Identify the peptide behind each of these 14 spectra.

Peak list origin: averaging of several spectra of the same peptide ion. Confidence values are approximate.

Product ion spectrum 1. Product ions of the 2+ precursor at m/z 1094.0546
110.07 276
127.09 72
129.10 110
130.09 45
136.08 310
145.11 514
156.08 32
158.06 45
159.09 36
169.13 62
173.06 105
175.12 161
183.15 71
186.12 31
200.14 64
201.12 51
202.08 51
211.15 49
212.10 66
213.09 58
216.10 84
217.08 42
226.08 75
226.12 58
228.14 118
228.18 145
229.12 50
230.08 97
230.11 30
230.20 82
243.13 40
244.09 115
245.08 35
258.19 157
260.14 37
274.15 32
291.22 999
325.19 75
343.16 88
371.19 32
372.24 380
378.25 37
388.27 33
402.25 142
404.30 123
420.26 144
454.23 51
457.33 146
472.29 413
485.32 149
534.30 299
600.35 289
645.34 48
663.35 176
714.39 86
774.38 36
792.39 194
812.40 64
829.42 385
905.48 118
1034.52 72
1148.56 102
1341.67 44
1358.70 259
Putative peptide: [+144.1021]-INIDNDPINEIEENEK[+144.1021], very high
Mods: an iTRAQ 4-plex tag on the N-terminus and an iTRAQ 4-plex tag on K16
Species: Plasmodium falciparum
Fragment assignments: y1 +K[+144.1021] at 291.22, y2 +E at 420.26, y3 +N at 534.30, y4 +E at 663.35, y5 +E at 792.39, y6 +I at 905.48, y7 +E at 1034.52, y8 +N at 1148.56, y10 +PI at 1358.70, b1 +[+144.1021]-I at 258.19, b2 +N at 372.24, b3 +I at 485.32, b4 +D at 600.35, b5 +N at 714.39, b6 +D at 829.42, y2-H2O at 402.25, y4-H2O at 645.34, y5-H2O at 774.38, y10-NH3 at 1341.67, b6-NH3 at 812.40, a1 at 230.20, a3 at 457.33, internal-PI-CO at 183.15, internal-NI-CO at 200.14, internal-ID-CO at 201.12, internal-DN-CO at 202.08, internal-PI at 211.15, internal-DP at 213.09, internal-NE-CO at 216.10, internal-NE-H2O at 226.08, internal-NI at 228.14, internal-ID at 229.12, internal-DN at 230.08, internal-EI at 243.13, internal-NE at 244.09, internal-PIN at 325.19, internal-NID at 343.16, internal-PINE at 454.23, cleaved tag at 145.11

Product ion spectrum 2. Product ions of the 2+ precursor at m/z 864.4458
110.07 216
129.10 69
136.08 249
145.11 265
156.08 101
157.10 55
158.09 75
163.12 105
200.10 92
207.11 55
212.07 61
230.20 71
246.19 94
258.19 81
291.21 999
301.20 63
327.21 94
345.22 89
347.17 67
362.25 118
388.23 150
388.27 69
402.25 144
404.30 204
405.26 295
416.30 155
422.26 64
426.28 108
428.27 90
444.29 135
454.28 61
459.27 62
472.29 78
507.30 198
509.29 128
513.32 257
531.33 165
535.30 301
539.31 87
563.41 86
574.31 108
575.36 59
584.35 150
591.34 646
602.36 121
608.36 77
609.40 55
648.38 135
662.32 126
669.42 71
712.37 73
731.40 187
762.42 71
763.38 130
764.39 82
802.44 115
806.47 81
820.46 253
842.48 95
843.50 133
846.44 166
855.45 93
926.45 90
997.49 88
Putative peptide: [+144.1021]-LSVSAEAYGDWNK[+144.1021], very high
Mods: an iTRAQ 4-plex tag on the N-terminus and an iTRAQ 4-plex tag on K13
Fragment assignments: y1 +K[+144.1021] at 291.21, y2 +N at 405.26, y3 +W at 591.34, y5 +GD at 763.38, y6 +Y at 926.45, y7 +A at 997.49, b1 +[+144.1021]-L at 258.19, b2 +S at 345.22, b3 +V at 444.29, b4 +S at 531.33, b5 +A at 602.36, b6 +E at 731.40, b7 +A at 802.44, y2-NH3 at 388.23, y3-NH3 at 574.31, b2-H2O at 327.21, b3-H2O at 426.28, b4-H2O at 513.32, b5-H2O at 584.35, a1 at 230.20, a3 at 416.30, precursor-H2O^2 at 855.45, immonium Y at 136.08, cleaved tag at 145.11, y5 iso1 at 764.39

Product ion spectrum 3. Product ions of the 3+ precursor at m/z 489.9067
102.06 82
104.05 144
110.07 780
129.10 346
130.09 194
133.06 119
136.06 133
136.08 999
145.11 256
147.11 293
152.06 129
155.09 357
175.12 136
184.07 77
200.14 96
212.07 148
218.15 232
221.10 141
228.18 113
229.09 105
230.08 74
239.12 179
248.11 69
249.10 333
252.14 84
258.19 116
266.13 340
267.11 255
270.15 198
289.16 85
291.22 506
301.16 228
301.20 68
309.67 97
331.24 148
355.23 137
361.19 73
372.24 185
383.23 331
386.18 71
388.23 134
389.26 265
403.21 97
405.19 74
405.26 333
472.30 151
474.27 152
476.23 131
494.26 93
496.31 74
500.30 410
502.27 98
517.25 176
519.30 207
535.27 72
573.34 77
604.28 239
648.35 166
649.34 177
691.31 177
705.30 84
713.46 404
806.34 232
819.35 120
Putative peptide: [+144.1021]-LNQYNSSNNNR, very high
Mods: an iTRAQ 4-plex tag on the N-terminus
Fragment assignments: y1 +R at 175.12, y2 +N at 289.16, y3 +N at 403.21, y4 +N at 517.25, y5 +S at 604.28, y6 +S at 691.31, b1 +[+144.1021]-L at 258.19, b2 +N at 372.24, b3 +Q at 500.30, y3-NH3 at 386.18, a3 at 472.30, immonium Y at 136.08, cleaved tag at 145.11

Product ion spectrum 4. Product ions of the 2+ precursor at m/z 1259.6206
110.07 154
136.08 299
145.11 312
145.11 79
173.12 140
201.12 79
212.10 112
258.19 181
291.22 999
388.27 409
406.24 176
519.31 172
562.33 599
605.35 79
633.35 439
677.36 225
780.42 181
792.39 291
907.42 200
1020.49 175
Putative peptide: [+144.1021]-IFNNFQEFSNLLDDDGVDK[+144.1021], very high
Mods: an iTRAQ 4-plex tag on the N-terminus and an iTRAQ 4-plex tag on K19
Fragment assignments: y1 +K[+144.1021] at 291.22, y2 +D at 406.24, y4 +GV at 562.33, y5 +D at 677.36, y6 +D at 792.39, y7 +D at 907.42, y8 +L at 1020.49, b1 +[+144.1021]-I at 258.19, b3 +FN at 519.31, b4 +N at 633.35, b5 +F at 780.42, a4 at 605.35, cleaved tag at 145.11

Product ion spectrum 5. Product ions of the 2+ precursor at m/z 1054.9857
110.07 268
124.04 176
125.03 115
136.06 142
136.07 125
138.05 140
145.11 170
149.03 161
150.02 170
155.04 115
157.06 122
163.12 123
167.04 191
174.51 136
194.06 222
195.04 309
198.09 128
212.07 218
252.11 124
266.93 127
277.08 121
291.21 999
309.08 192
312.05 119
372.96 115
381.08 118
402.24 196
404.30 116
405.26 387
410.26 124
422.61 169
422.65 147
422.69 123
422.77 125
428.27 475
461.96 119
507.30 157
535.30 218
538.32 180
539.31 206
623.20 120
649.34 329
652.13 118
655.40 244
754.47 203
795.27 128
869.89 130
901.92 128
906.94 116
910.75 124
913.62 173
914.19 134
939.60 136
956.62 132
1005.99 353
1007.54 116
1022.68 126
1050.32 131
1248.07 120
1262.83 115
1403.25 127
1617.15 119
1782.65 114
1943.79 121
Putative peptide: [+144.1021]-INYNS[+79.9663]DGDHDVVQHK[+144.1021], high
Mods: an iTRAQ 4-plex tag on the N-terminus, phosphorylation on S5 and an iTRAQ 4-plex tag on K15
Fragment assignments: y1 +K[+144.1021] at 291.21, y2 +H at 428.27, y4 +VQ at 655.40, y5 +V at 754.47, b3 +[+144.1021]-INY at 535.30, b4 +N at 649.34, y2-H2O at 410.26, y3-H2O at 538.32, y3-NH3 at 539.31, a3 at 507.30, precursor-H3PO4^2 at 1005.99, immonium H at 110.07, immonium Y at 136.07, cleaved tag at 145.11

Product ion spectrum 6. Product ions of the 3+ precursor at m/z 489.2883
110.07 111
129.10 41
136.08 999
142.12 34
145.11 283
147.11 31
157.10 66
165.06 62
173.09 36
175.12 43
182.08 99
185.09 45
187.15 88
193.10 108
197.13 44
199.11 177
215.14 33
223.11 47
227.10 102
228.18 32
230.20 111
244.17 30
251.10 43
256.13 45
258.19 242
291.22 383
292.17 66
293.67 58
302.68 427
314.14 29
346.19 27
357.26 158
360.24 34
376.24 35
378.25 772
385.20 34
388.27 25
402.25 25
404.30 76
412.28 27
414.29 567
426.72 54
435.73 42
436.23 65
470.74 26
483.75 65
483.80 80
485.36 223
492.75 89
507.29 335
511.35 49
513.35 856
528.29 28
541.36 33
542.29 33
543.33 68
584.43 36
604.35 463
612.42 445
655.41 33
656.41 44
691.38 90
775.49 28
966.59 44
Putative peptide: [+144.1021]-IVGVVYSPESK[+144.1021], very high
Mods: an iTRAQ 4-plex tag on the N-terminus and an iTRAQ 4-plex tag on K11
Fragment assignments: y1 +K[+144.1021] at 291.22, y2 +S at 378.25, y3 +E at 507.29, y4 +P at 604.35, y4^2 at 302.68, y5 +S at 691.38, y5^2 at 346.19, b1 +[+144.1021]-I at 258.19, b2 +V at 357.26, b3 +G at 414.29, b4 +V at 513.35, b5 +V at 612.42, b6 +Y at 775.49, y2-H2O at 360.24, y4-H2O^2 at 293.67, a1 at 230.20, a4 at 485.36, a5 at 584.43, internal-VG-CO at 129.10, internal-VG at 157.10, internal-SP at 185.09, internal-PE-CO at 199.11, internal-YS-CO at 223.11, internal-PE at 227.10, internal-YS at 251.10, internal-SPE at 314.14, immonium Y at 136.08, cleaved tag at 145.11

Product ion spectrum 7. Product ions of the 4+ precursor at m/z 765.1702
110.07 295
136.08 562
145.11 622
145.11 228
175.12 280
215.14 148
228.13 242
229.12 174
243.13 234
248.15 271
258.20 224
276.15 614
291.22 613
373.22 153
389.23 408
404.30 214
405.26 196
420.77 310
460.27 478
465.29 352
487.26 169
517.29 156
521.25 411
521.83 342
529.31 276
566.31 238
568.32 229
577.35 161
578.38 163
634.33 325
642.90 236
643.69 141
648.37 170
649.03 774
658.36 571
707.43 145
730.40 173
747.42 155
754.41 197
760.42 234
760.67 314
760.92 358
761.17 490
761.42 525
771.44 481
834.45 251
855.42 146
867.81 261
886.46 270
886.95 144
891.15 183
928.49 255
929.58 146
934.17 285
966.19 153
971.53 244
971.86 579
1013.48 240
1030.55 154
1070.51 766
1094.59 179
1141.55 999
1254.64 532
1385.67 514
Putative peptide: [+144.1021]-IEAAELVQDNK[+144.1021]FEEALEK[+144.1021]YNK[+144.1021], very high
Mods: an iTRAQ 4-plex tag on the N-terminus, an iTRAQ 4-plex tag on K11, an iTRAQ 4-plex tag on K18 and an iTRAQ 4-plex tag on K21
Fragment assignments: y1 +K[+144.1021] at 291.22, y2 +N at 405.26, y3 +Y at 568.32, y4^2 +K[+144.1021] at 420.77, y7^2 +ALE at 577.35, y12^3 at 649.03, y13^2 +D at 1030.55, y14^2 +Q at 1094.59, y19^3 at 891.15, y20^3 +E at 934.17, b1 +[+144.1021]-I at 258.20, b4 +EAA at 529.31, b5 +E at 658.36, b6 +L at 771.44, y3-NH3^2 at 276.15, precursor-H2O^4 at 760.67, precursor-NH3^4 at 760.92, immonium Y at 136.08, cleaved tag at 145.11, precursor-NH3^4 iso1 at 761.17, precursor-NH3^4 iso2 at 761.42

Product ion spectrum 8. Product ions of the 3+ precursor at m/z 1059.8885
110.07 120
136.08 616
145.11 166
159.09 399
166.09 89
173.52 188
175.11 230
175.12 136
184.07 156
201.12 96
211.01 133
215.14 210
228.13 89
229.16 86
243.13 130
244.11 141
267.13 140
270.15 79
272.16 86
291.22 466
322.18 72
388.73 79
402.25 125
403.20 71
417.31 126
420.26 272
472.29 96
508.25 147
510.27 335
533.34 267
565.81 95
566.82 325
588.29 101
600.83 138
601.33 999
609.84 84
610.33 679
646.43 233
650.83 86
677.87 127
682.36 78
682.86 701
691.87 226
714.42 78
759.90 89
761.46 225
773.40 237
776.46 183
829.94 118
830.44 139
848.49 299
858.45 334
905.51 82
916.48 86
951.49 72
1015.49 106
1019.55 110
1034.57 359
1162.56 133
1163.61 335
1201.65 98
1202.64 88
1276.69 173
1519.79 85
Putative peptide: [+144.1021]-K[+144.1021]PFDENLSYYLGWLEWSDLLEK[+144.1021], very high
Mods: an iTRAQ 4-plex tag on the N-terminus, an iTRAQ 4-plex tag on K1 and an iTRAQ 4-plex tag on K22
Fragment assignments: y1 +K[+144.1021] at 291.22, y2 +E at 420.26, y3 +L at 533.34, y4 +L at 646.43, y5 +D at 761.46, y6 +S at 848.49, y7 +W at 1034.57, y8 +E at 1163.61, y9 +L at 1276.69, y11 +GW at 1519.79, b1 +[+144.1021]-K[+144.1021] at 417.31, b4 +PFD at 776.46, b4^2 at 388.73, b5 +E at 905.51, b6 +N at 1019.55, b6^2 at 510.27, b7^2 +L at 566.82, b8^2 +S at 610.33, b9^2 +Y at 691.87, b10^2 +Y at 773.40, b11^2 +L at 829.94, b12^2 +G at 858.45, b13^2 +W at 951.49, y2-H2O at 402.25, b8-NH3 at 1202.64, b8-H2O^2 at 601.33, b9-H2O^2 at 682.86, internal-LS at 201.12, internal-LE-CO at 215.14, internal-NL at 228.13, internal-LE at 243.13, internal-GW at 244.11, immonium Y at 136.08, immonium W at 159.09, cleaved tag at 145.11, b11^2 iso1 at 830.44

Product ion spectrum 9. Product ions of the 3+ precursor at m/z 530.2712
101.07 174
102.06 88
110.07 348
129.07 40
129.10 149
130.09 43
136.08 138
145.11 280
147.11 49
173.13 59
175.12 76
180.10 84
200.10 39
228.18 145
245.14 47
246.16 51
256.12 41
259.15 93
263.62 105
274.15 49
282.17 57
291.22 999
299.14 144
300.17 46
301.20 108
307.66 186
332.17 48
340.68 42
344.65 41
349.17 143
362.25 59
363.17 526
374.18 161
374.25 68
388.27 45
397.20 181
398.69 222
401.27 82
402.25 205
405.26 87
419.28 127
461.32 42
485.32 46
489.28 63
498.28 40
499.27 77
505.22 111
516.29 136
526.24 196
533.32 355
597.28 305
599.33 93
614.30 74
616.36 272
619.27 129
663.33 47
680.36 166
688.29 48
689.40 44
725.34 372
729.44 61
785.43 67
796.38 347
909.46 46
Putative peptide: [+144.1021]-HDEAQALM[+15.9949]NQK[+144.1021], very high
Mods: an iTRAQ 4-plex tag on the N-terminus, oxidation on M8 and an iTRAQ 4-plex tag on K11
Fragment assignments: y1 +K[+144.1021] at 291.22, y2 +Q at 419.28, y3 +N at 533.32, y4 +M[+15.9949] at 680.36, y4^2 at 340.68, b1 +[+144.1021]-H at 282.17, b2 +D at 397.20, b3 +E at 526.24, b3^2 at 263.62, b4 +A at 597.28, b4^2 at 299.14, b5 +Q at 725.34, b5^2 at 363.17, b6 +A at 796.38, b6^2 at 398.69, b7 +L at 909.46, y2-H2O at 401.27, y2-NH3 at 402.25, y3-NH3 at 516.29, y4-CH4SO at 616.36, y4-NH3 at 663.33, y4-NH3^2 at 332.17, y5-CH4SO at 729.44, internal-AQ at 200.10, immonium Q at 101.07, immonium E at 102.06, immonium H at 110.07, cleaved tag at 145.11

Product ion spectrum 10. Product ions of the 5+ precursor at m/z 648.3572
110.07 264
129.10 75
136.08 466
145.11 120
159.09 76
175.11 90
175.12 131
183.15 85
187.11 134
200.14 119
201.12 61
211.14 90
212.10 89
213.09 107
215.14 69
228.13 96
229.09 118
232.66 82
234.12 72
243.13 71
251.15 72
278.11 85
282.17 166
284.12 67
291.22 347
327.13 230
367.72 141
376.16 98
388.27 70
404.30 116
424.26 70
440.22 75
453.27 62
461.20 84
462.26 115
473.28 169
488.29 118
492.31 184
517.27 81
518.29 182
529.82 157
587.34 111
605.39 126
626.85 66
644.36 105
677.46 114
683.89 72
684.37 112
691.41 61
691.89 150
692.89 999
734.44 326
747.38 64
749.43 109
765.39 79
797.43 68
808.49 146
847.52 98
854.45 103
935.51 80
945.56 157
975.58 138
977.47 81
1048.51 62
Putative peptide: [+144.1021]-HPLLELQYNLNNFIPNDIHMNK[+144.1021]K[+144.1021], very high
Mods: an iTRAQ 4-plex tag on the N-terminus, an iTRAQ 4-plex tag on K22 and an iTRAQ 4-plex tag on K23
Fragment assignments: y1 +K[+144.1021] at 291.22, y3 +NK[+144.1021] at 677.46, y4 +M at 808.49, y5 +H at 945.56, y5^2 at 473.28, y6^2 +I at 529.82, y7^2 +D at 587.34, y8^2 +N at 644.36, y9^2 +P at 692.89, y9^3 at 462.26, y10^2 +I at 749.43, b1 +[+144.1021]-H at 282.17, b3 +PL at 492.31, b4 +L at 605.39, b5 +E at 734.44, b5^2 at 367.72, b6 +L at 847.52, b6^2 at 424.26, b7 +Q at 975.58, b7^2 at 488.29, b9^2 +YN at 626.85, b12^2 +LNN at 797.43, y9-H2O^2 at 683.89, y9-NH3^2 at 684.37, internal-PL-CO at 183.15, internal-NL-CO at 200.14, internal-PL at 211.14, internal-PN at 212.10, internal-LE-CO at 215.14, internal-NL at 228.13, internal-NN at 229.09, internal-LE at 243.13, internal-IH at 251.15, internal-YN at 278.11, internal-PND at 327.13, internal-NNF at 376.16, internal-IPND at 440.22, internal-PLLE at 453.27, internal-MNK[+144.1021] at 518.29, immonium H at 110.07, immonium Y at 136.08, cleaved tag at 145.11

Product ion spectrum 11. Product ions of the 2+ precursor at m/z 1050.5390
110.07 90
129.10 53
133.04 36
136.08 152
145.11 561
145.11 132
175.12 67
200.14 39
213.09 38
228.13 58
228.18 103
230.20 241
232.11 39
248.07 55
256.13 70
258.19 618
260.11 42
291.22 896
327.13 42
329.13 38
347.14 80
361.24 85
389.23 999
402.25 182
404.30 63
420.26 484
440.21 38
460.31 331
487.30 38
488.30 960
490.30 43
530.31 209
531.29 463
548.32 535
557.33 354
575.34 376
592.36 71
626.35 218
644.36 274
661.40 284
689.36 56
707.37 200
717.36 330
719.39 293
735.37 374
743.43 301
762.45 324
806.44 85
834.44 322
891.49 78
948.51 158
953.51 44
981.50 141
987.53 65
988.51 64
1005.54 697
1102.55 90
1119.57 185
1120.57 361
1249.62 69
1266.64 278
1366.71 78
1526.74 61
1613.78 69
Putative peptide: [+144.1021]-LMVSC[+57.0215]VFNGGETIQEK[+144.1021], very high
Mods: an iTRAQ 4-plex tag on the N-terminus, carbamidomethylation on C5 and an iTRAQ 4-plex tag on K16
Species: Plasmodium falciparum
Fragment assignments: y1 +K[+144.1021] at 291.22, y2 +E at 420.26, y3 +Q at 548.32, y4 +I at 661.40, y5 +T at 762.45, y6 +E at 891.49, y7 +G at 948.51, y8 +G at 1005.54, y9 +N at 1119.57, y10 +F at 1266.64, b1 +[+144.1021]-L at 258.19, b2 +M at 389.23, b3 +V at 488.30, b4 +S at 575.34, b5 +C[+57.0215] at 735.37, b6 +V at 834.44, b7 +F at 981.50, y2-H2O at 402.25, y3-H2O at 530.31, y3-NH3 at 531.29, y8-H2O at 987.53, y8-NH3 at 988.51, y9-NH3 at 1102.55, y10-NH3 at 1249.62, b4-H2O at 557.33, b5-H2O at 717.36, a1 at 230.20, a2 at 361.24, a3 at 460.31, a5 at 707.37, a6 at 806.44, a7 at 953.51, internal-C[+57.0215]V-CO at 232.11, internal-SC[+57.0215] at 248.07, internal-C[+57.0215]V at 260.11, internal-VSC[+57.0215]-H2O at 329.13, internal-VSC[+57.0215] at 347.14, immonium C(cam) at 133.04, cleaved tag at 145.11

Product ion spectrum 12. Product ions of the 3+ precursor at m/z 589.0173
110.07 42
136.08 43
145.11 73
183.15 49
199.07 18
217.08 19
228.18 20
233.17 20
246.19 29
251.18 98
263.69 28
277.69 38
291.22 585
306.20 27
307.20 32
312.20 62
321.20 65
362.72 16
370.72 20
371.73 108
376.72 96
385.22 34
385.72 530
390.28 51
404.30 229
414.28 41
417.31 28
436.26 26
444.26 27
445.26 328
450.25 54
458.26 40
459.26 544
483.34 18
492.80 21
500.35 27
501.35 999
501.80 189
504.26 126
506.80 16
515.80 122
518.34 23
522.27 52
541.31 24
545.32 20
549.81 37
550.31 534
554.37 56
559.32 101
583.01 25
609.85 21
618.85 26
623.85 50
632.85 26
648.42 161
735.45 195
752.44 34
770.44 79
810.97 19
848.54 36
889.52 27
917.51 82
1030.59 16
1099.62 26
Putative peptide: [+144.1021]-K[+144.1021]HSEFISFPIK[+144.1021], very high
Mods: an iTRAQ 4-plex tag on the N-terminus, an iTRAQ 4-plex tag on K1 and an iTRAQ 4-plex tag on K11
Fragment assignments: y1 +K[+144.1021] at 291.22, y2 +I at 404.30, y3 +P at 501.35, y3^2 at 251.18, y4 +F at 648.42, y5 +S at 735.45, y6 +I at 848.54, b1 +[+144.1021]-K[+144.1021] at 417.31, b2 +H at 554.37, b2^2 at 277.69, b3^2 +S at 321.20, b4 +E at 770.44, b4^2 at 385.72, b5 +F at 917.51, b5^2 at 459.26, b6 +I at 1030.59, b6^2 at 515.80, b7^2 +S at 559.32, b8^2 +F at 632.85, y3-H2O at 483.34, b3-H2O^2 at 312.20, b4-H2O at 752.44, b4-H2O^2 at 376.72, b5-H2O^2 at 450.25, b6-H2O^2 at 506.80, b7-H2O at 1099.62, b7-H2O^2 at 550.31, b8-H2O^2 at 623.85, a5 at 889.52, precursor-H2O^3 at 583.01, internal-SE-H2O at 199.07, internal-SE at 217.08, immonium H at 110.07, cleaved tag at 145.11

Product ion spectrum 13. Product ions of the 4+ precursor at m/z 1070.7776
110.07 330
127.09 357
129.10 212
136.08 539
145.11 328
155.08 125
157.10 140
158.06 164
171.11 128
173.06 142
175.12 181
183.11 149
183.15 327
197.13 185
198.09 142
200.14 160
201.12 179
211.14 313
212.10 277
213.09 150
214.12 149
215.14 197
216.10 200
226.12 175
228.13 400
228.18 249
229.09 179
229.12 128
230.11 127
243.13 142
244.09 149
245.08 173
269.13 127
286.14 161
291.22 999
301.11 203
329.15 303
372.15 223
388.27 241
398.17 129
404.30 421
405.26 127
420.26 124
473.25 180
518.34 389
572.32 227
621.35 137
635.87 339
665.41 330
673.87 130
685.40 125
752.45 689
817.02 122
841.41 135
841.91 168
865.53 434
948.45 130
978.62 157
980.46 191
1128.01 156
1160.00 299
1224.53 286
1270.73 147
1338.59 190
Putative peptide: [+144.1021]-K[+144.1021]K[+144.1021]QM[+15.9949]DDDEENYDEDDEIGGLVQSAEIISFNK[+144.1021]L, high
Mods: an iTRAQ 4-plex tag on the N-terminus, an iTRAQ 4-plex tag on K1, an iTRAQ 4-plex tag on K2, oxidation on M4 and an iTRAQ 4-plex tag on K31
Fragment assignments: y2 +K[+144.1021]L at 404.30, y3 +N at 518.34, y4 +F at 665.41, y5 +S at 752.45, y6 +I at 865.53, y7 +I at 978.62, b10^2 at 841.41, b12^2 +YD at 980.46, b15^2 +EDD at 1160.00, b16^2 +E at 1224.53, internal-IGG at 228.13, internal-SFNK[+144.1021] at 621.35, immonium Y at 136.08, cleaved tag at 145.11, b10^2 iso1 at 841.91

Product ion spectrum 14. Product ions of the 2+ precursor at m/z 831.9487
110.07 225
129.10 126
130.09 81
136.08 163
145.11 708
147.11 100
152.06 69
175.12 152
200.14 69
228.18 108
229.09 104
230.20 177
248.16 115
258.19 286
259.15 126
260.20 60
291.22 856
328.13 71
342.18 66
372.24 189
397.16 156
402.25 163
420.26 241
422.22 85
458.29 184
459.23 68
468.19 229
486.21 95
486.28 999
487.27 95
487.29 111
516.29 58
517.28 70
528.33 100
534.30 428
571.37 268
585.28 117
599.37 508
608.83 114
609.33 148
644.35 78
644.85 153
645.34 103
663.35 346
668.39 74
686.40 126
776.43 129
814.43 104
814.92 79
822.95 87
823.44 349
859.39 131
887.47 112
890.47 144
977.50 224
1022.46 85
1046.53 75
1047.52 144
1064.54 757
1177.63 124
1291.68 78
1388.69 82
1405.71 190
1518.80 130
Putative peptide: [+144.1021]-INNISSNIENEK[+144.1021], very high
Mods: an iTRAQ 4-plex tag on the N-terminus and an iTRAQ 4-plex tag on K12
Fragment assignments: y1 +K[+144.1021] at 291.22, y2 +E at 420.26, y3 +N at 534.30, y4 +E at 663.35, y5 +I at 776.43, y6 +N at 890.47, y7 +S at 977.50, y8 +S at 1064.54, y9 +I at 1177.63, y10 +N at 1291.68, y11 +N at 1405.71, b1 +[+144.1021]-I at 258.19, b2 +N at 372.24, b3 +N at 486.28, b4 +I at 599.37, b5 +S at 686.40, b7 +SN at 887.47, y2-H2O at 402.25, y3-H2O at 516.29, y3-NH3 at 517.28, y4-H2O at 645.34, y8-H2O at 1046.53, y8-NH3 at 1047.52, y11-NH3 at 1388.69, b5-H2O at 668.39, a1 at 230.20, a3 at 458.29, a4 at 571.37, precursor-H2O^2 at 822.95, precursor-NH3^2 at 823.44, internal-NN at 229.09, internal-NNI at 342.18, cleaved tag at 145.11, b3 iso1 at 487.29

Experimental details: This sample is of Plasmodium falciparum origin. For these spectra the fragmentation method was HCD.